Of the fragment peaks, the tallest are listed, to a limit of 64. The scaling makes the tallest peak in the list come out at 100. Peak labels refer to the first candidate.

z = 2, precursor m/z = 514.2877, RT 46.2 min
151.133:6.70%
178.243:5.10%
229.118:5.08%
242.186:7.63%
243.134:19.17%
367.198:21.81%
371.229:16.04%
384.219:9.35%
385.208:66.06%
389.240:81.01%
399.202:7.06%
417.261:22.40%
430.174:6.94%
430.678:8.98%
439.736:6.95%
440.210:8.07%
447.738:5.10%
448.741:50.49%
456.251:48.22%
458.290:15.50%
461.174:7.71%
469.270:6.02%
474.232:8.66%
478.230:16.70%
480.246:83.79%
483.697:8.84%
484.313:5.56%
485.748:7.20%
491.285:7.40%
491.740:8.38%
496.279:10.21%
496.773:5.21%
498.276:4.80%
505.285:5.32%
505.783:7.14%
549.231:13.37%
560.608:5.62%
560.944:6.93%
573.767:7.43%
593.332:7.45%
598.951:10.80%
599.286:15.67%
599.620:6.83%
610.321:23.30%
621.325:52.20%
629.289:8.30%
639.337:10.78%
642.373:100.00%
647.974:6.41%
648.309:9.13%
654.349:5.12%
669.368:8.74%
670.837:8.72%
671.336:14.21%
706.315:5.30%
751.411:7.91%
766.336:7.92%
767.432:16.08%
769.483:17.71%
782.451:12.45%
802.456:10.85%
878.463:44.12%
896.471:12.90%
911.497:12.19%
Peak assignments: 243.134 -> y2-H2O+, 371.229 -> y3-H2O+, 384.219 -> b7++, 389.240 -> y3+, 439.736 -> b8-H2O++, 448.741 -> b8++, 484.313 -> y4-H2O+, 505.285 -> precursor-H2O++, 621.325 -> b6-H2O+, 639.337 -> b6+, 767.432 -> b7+, 769.483 -> y7+, 878.463 -> b8-H2O+, 896.471 -> b8+
Leading candidate: EEGPIIKEI (almost certain)
Mods: none | Chemical formula: C46H78N10O16 | Calculated monoisotopic mass: 1026.5597 Da | Error: +1.1 ppm | Bonds covered: 4 of 8 | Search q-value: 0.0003 | Source protein: Rho guanine nucleotide exchange factor 11 (ARHGEF11, O15085) | Organism: Homo sapiens | Residues the ladder does not order: G3-I6
Likely co-fragmented peptide: RLFPGAPPTA, charge 2, m/z 513.79; its peaks: 385.208 -> y4+, 417.261 -> b3+, 610.321 -> y7+, 642.373 -> b6+

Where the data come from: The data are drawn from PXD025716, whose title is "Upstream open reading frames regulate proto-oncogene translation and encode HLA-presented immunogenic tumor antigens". Source species: Homo sapiens. Recorded for this sample: material: CD34-enriched hematopoietic progenitor cells from mobilized blood; clinical group: benign (no hematological malignancy); extract: HLA class I peptides (W6/32 immunoaffinity); method: nano-LC-MS/MS, Orbitrap Fusion Lumos, CID, positive. The peptides were analyzed without enzymatic digestion. Fragmentation was carried out by CID.